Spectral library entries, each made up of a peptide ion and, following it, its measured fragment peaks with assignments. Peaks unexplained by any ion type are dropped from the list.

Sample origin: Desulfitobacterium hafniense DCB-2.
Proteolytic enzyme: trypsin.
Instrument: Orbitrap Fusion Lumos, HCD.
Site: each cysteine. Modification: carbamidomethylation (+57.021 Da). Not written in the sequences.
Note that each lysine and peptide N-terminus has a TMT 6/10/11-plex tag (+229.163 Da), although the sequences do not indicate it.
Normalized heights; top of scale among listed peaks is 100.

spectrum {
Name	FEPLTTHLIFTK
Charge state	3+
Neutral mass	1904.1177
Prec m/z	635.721
MZ	height	Annotation
110.07	100	immonium H
211.12	6	internal-TH-28
223.16	8	internal-HL-28
230.17	23	whole tag
239.12	4	internal-TH
251.15	7	internal-HL
349.25	2	a1
352.20	2	internal-THL
376.28	20	y1
377.24	8	b1
477.33	36	y2
478.29	6	a2
506.29	43	b2
519.29	9	b7-18^2
528.30	9	b7^2
584.84	3	b8^2
585.34	3	b8^2 13C
603.34	11	b3
606.39	3	y3-18
624.40	57	y3
688.43	8	a4
716.43	19	b4
719.47	3	y4-18
737.48	56	y4
789.48	6	a5
799.46	17	b5-18
817.47	20	b5
850.57	24	y5
890.53	8	a6
900.51	35	b6-18
918.52	47	b6
987.63	2	y6
1027.58	2	a7
1055.58	3	b7
}
Probability: 99%